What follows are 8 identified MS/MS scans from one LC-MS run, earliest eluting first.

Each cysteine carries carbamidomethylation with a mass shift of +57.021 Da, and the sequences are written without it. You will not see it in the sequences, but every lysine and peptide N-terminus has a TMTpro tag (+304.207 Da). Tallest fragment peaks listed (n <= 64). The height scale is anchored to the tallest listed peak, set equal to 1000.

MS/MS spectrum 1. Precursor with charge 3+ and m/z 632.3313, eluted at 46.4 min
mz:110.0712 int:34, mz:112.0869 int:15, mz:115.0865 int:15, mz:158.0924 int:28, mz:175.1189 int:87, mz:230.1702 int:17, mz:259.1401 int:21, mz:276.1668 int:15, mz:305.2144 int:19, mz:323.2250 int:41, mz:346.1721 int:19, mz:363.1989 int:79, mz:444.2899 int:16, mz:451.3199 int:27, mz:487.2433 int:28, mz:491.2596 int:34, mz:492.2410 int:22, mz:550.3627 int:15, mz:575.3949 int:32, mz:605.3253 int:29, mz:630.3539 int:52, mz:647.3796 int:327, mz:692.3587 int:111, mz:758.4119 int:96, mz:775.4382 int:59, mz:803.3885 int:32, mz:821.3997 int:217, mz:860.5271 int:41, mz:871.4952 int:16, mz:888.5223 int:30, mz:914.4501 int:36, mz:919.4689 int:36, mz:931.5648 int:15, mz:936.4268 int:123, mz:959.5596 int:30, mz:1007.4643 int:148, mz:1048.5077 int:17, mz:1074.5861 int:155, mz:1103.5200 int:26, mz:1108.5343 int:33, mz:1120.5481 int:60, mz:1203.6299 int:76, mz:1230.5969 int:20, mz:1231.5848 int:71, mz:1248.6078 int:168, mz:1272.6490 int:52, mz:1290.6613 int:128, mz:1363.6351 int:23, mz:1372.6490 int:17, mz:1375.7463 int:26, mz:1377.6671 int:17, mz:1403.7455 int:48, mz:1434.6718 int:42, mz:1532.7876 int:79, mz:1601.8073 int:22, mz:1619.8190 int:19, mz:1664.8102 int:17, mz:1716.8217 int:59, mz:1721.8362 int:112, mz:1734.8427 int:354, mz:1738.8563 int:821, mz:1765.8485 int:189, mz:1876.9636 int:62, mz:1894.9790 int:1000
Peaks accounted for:
* 175.12 = y1 +R
* 276.17 = y2 +T
* 363.20 = y3 +S
* 492.24 = y4 +E
* 605.33 = y5 +L
* 692.36 = y6 +S
* 821.40 = y7 +E
* 936.43 = y8 +D
* 1007.46 = y9 +A
* 1120.55 = y10 +L
* 1248.61 = y11 +Q
* 1363.64 = y12 +D
* 1434.67 = y13 +A
* 647.38 = b3 +RAD
* 775.44 = b4 +Q
* 888.52 = b5 +L
* 959.56 = b6 +A
* 1074.59 = b7 +D
* 1203.63 = b8 +E
* 1290.66 = b9 +S
* 1403.75 = b10 +L
* 1532.79 = b11 +E
* 1619.82 = b12 +S
* 158.09 = y1-NH3
* 259.14 = y2-NH3
* 346.17 = y3-NH3
* 803.39 = y7-H2O
* 1103.52 = y10-NH3
* 1230.60 = y11-H2O
* 1231.58 = y11-NH3
* 630.35 = b3-NH3
* 758.41 = b4-NH3
* 871.50 = b5-NH3
* 1272.65 = b9-H2O
* 1601.81 = b12-H2O
* 860.53 = a5
* 931.56 = a6
* 1375.75 = a10
* 1894.98 = precursor
* 112.09 = imm. R-NH3
* 305.21 = tag ion
Ranking:
1. RADQLADESLESTR 0.99

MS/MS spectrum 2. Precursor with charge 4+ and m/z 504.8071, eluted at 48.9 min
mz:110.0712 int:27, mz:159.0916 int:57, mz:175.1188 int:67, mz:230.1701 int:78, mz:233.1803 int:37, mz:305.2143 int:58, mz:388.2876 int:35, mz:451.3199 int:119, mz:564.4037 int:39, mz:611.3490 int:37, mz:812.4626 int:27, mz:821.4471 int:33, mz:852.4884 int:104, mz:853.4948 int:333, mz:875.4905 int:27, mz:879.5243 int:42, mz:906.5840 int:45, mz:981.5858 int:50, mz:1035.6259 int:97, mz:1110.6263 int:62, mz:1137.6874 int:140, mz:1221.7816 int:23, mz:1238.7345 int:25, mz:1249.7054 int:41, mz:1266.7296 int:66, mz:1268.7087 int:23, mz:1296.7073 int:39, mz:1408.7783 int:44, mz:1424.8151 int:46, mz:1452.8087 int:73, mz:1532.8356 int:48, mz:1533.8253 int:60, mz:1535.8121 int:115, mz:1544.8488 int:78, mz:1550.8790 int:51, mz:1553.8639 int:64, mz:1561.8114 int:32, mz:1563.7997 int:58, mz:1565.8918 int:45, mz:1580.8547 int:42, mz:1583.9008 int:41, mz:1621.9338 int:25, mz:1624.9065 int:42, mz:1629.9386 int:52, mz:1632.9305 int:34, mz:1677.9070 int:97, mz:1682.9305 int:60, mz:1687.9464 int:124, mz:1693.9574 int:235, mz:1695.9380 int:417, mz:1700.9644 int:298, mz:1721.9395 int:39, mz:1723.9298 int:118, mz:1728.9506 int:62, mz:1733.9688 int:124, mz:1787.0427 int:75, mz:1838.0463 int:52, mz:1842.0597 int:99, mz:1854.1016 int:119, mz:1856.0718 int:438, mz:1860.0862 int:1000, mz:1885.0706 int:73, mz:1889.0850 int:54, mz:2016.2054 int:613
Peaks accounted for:
* 451.32 = y1 +K
* 564.40 = y2 +I
* 879.52 = y4 +EW
* 1137.69 = b4
* 1266.73 = b5 +E
* 1452.81 = b6 +W
* 1565.89 = b7 +I
* 1249.71 = b5-NH3
* 1238.73 = a5
* 1424.82 = a6
* 2016.21 = precursor
* 159.09 = imm. W
* 305.21 = tag ion
Ranking:
1. RKEDEWIK 0.90

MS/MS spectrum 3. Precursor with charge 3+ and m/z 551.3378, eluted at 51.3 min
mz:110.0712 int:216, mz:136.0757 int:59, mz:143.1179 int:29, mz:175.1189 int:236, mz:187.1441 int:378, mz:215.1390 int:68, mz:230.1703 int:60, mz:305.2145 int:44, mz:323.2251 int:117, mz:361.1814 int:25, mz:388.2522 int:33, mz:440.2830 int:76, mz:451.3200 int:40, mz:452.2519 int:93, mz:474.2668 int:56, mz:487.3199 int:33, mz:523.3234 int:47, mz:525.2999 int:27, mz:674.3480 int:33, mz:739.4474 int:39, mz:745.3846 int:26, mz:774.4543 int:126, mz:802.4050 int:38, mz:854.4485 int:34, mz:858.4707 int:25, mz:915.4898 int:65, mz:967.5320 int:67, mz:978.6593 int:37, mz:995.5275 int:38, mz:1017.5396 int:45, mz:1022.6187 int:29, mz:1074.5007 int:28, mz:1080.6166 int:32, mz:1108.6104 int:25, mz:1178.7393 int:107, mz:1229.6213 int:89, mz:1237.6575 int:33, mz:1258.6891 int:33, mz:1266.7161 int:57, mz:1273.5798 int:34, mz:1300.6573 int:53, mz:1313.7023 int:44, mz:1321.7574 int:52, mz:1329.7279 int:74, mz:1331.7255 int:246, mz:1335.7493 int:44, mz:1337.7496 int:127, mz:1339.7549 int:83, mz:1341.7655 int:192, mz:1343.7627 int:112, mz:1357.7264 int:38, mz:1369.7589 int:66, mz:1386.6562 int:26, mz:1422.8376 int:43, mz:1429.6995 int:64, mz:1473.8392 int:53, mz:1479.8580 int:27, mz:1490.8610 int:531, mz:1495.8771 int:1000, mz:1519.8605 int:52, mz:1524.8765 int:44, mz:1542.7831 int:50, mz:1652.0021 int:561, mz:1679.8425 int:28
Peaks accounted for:
* 175.12 = y1 +R
* 361.18 = y3 +AD
* 474.27 = y4 +L
* 674.35 = y6 +AE
* 802.41 = y7 +Q
* 915.49 = y8 +L
* 978.66 = b3 +KLQ
* 1178.74 = b5 +AE
* 739.45 = b8++ +LAD
* 1652.00 = precursor
* 305.21 = tag ion
Ranking:
1. KLQAELADR 0.90

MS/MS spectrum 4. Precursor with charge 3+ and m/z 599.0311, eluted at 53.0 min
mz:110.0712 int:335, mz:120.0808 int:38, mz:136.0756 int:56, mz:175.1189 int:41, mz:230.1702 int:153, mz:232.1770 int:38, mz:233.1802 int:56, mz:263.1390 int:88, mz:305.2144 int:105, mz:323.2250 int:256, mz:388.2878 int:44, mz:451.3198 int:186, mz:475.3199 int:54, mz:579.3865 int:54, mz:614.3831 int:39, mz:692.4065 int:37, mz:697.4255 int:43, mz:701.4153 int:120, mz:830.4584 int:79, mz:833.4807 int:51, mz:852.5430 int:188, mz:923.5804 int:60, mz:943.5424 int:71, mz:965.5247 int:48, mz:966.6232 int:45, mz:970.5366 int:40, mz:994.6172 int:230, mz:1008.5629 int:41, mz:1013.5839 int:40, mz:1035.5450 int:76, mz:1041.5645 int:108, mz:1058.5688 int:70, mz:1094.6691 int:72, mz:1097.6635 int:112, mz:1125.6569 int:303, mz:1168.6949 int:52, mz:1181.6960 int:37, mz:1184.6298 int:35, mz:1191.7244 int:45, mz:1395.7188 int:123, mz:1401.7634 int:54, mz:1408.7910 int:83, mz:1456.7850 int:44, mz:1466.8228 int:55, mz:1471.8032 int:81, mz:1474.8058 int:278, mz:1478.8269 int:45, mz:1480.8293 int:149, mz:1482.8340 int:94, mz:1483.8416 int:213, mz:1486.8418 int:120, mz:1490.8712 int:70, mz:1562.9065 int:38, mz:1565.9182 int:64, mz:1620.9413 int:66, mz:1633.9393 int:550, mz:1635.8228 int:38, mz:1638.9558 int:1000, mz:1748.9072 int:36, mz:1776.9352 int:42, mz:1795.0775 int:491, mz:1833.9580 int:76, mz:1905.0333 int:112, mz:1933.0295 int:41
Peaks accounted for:
* 451.32 = y1 +K
* 614.38 = y2 +Y
* 701.42 = y3 +S
* 830.46 = y4 +E
* 943.54 = y5 +I
* 1058.57 = y6 +D
* 852.54 = b2 +KD
* 1094.67 = b4 +IE
* 1181.70 = b5 +S
* 1795.08 = precursor
* 136.08 = imm. Y
* 305.21 = tag ion
Ranking:
1. KDIESYK 0.90

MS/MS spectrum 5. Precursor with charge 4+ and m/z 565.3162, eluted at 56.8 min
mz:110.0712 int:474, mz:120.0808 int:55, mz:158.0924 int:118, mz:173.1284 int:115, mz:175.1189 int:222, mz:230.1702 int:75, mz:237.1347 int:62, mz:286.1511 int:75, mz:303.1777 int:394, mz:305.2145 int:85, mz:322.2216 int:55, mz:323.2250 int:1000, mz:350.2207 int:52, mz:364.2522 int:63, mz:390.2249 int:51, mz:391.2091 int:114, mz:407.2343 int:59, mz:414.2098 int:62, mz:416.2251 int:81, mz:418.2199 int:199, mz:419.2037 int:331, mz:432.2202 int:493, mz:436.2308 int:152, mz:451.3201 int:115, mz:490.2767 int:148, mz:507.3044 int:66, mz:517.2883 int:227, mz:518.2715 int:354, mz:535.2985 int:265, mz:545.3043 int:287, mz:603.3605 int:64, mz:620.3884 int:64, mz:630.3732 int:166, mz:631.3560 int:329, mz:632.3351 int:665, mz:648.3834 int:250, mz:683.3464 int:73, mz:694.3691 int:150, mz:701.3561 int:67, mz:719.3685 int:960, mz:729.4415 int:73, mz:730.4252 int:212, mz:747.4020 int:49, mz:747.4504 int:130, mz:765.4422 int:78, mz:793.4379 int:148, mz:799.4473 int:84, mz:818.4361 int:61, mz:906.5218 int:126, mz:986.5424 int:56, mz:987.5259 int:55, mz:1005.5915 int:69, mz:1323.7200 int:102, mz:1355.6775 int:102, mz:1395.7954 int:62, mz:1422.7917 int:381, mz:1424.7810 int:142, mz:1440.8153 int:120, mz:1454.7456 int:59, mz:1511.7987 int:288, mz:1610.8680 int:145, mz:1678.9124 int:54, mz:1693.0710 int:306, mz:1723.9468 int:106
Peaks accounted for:
* 175.12 = y1 +R
* 303.18 = y3 +GA
* 432.22 = y4 +E
* 545.30 = y5 +L
* 632.34 = y6 +S
* 719.37 = y7 +S
* 818.44 = y8 +V
* 1440.82 = b11
* 158.09 = y1-NH3
* 286.15 = y3-NH3
* 414.21 = y4-H2O
* 701.36 = y7-H2O
* 1422.79 = b11-H2O
* 350.22 = internal-IHV
* 110.07 = imm. H
* 305.21 = tag ion
Ranking:
1. QGIHVLVSTSNVSSLEGAR 0.90

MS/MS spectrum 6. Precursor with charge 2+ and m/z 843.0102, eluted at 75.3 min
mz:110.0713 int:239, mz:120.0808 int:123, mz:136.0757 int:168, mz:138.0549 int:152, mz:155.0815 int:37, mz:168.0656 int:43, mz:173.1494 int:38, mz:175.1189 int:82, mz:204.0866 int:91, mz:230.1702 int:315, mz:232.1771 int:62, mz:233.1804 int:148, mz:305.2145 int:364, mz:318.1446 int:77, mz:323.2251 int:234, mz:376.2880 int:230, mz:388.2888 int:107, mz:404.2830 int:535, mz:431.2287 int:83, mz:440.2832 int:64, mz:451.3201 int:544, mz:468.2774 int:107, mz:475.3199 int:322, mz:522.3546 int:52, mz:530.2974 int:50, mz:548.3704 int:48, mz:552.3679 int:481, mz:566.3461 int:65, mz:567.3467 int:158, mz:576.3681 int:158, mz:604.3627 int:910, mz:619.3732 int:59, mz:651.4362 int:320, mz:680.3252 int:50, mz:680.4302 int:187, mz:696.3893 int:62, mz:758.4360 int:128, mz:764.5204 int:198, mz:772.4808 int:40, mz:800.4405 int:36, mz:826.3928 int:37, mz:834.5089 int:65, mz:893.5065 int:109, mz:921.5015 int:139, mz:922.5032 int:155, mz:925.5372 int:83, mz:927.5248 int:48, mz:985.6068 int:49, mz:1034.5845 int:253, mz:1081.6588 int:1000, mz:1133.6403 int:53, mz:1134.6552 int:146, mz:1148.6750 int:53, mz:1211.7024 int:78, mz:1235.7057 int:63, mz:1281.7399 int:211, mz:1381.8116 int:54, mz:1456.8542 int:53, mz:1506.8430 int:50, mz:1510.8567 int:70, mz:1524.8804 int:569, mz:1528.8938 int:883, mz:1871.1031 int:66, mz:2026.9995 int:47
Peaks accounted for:
* 451.32 = y1 +K
* 552.37 = y2 +T
* 651.44 = y3 +V
* 764.52 = y4 +L
* 1081.66 = y7 +PGY
* 1281.74 = y9 +AE
* 404.28 = b1 +V
* 475.32 = b2 +A
* 604.36 = b3 +E
* 758.44 = b5 +PG
* 921.50 = b6 +Y
* 1034.58 = b7 +L
* 376.29 = a1
* 576.37 = a3
* 893.51 = a6
* 155.08 = internal-PG
* 318.14 = internal-PGY
* 431.23 = internal-PGYL
* 530.30 = internal-PGYLV
* 136.08 = imm. Y
* 305.21 = tag ion
* 922.50 = b6 isotope
Ranking:
1. VAEPGYLVTK 0.99

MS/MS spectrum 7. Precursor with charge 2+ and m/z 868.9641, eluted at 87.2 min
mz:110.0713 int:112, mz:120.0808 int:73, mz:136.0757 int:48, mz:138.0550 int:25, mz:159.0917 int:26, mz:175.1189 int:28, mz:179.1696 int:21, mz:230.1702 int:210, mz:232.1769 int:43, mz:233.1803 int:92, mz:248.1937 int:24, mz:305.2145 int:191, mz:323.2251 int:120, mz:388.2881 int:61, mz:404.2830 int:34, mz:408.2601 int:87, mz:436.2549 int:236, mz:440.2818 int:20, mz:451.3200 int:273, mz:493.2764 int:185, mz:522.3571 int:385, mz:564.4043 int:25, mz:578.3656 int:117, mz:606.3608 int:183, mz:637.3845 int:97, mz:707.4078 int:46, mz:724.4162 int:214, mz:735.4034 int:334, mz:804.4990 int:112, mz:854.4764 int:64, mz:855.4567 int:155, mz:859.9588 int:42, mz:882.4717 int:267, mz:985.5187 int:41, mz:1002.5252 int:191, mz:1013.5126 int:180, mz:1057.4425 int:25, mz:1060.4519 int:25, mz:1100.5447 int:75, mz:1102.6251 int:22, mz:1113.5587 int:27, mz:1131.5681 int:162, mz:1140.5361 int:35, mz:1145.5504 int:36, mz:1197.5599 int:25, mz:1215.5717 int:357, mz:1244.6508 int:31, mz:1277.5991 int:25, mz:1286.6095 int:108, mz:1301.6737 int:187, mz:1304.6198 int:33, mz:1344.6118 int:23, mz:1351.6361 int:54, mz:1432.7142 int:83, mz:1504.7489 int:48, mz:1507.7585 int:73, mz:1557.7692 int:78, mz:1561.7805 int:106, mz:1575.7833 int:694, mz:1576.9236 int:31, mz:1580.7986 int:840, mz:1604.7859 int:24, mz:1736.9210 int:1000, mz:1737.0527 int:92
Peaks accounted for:
* 451.32 = y1 +K
* 522.36 = y2 +A
* 637.38 = y3 +D
* 724.42 = y4 +S
* 855.46 = y5 +M
* 1002.53 = y6 +F
* 1131.57 = y7 +E
* 1244.65 = y8 +I
* 1301.67 = y9 +G
* 436.25 = b1 +M
* 493.28 = b2 +G
* 606.36 = b3 +I
* 735.40 = b4 +E
* 882.47 = b5 +F
* 1013.51 = b6 +M
* 1100.54 = b7 +S
* 1215.57 = b8 +D
* 1286.61 = b9 +A
* 1113.56 = y7-H2O
* 1197.56 = b8-H2O
* 408.26 = a1
* 578.37 = a3
* 707.41 = a4
* 854.48 = a5
* 985.52 = a6
* 859.96 = precursor-H2O++
* 1736.92 = precursor
* 120.08 = imm. F
* 305.21 = tag ion
Ranking:
1. MGIEFMSDAK 0.99

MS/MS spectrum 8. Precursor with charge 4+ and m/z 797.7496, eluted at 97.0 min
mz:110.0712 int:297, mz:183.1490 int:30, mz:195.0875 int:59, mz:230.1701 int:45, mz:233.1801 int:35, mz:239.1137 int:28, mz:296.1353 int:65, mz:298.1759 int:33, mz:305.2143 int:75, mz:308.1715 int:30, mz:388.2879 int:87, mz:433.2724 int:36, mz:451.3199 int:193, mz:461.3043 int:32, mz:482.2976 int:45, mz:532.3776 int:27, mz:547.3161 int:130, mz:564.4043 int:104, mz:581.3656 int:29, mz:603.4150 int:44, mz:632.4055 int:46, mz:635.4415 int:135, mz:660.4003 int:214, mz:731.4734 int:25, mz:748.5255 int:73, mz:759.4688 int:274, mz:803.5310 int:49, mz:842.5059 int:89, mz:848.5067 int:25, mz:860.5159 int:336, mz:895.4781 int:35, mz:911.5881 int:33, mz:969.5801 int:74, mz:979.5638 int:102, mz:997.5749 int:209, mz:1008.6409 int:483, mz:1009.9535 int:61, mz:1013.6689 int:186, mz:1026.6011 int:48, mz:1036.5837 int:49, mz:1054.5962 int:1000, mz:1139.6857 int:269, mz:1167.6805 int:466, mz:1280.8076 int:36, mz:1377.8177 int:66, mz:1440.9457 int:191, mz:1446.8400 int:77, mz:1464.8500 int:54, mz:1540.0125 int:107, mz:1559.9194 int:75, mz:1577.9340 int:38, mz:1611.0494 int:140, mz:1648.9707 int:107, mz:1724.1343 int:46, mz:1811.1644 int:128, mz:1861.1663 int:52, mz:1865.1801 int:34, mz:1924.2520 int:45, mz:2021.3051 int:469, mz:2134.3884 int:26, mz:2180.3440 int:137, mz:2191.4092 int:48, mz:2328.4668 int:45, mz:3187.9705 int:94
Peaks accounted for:
* 451.32 = y1 +K
* 564.40 = y2 +L
* 635.44 = y3 +A
* 748.53 = y4 +L
* 911.59 = y5 +Y
* 1008.64 = y6 +P
* 1440.95 = y7 +K
* 1540.01 = y8 +V
* 1611.05 = y9 +A
* 1724.13 = y10 +L
* 1811.16 = y11 +S
* 1924.25 = y12 +L
* 2021.31 = y13 +P
* 2134.39 = y14 +L
* 2191.41 = y15 +G
* 2328.47 = y16 +H
* 433.27 = b1 +Q
* 547.32 = b2 +N
* 660.40 = b3 +L
* 759.47 = b4 +V
* 860.52 = b5 +T
* 997.57 = b6 +H
* 1054.60 = b7 +G
* 1167.68 = b8 +L
* 1377.82 = b10 +PL
* 1464.85 = b11 +S
* 1577.93 = b12 +L
* 1648.97 = b13 +A
* 2180.34 = b15 +VK
* 842.51 = b5-H2O
* 979.56 = b6-H2O
* 1036.58 = b7-H2O
* 1446.84 = b11-H2O
* 1559.92 = b12-H2O
* 632.41 = a3
* 731.47 = a4
* 969.58 = a6
* 1026.60 = a7
* 1139.69 = a8
* 3187.97 = precursor
* 195.09 = internal-HG
* 239.11 = internal-TH
* 296.14 = internal-THG
* 298.18 = internal-PLS
* 308.17 = internal-HGL
* 482.30 = internal-PLSLA
* 532.38 = internal-VK
* 581.37 = internal-PLSLAV
* 603.42 = internal-AVK
* 110.07 = imm. H
* 305.21 = tag ion
Ranking:
1. QNLVTHGLPLSLAVKPYLALK 0.99

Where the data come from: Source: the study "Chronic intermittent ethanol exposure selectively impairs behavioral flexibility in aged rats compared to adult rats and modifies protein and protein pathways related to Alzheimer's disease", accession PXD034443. Taxonomy: Rattus norvegicus. Conditions of this sample: material: hippocampus; time: young adult (8 weeks old at start); tmt mix: ethanol gavage and water gavage rats; fraction: 7. Protease for the digest: trypsin. Run on Q Exactive HF.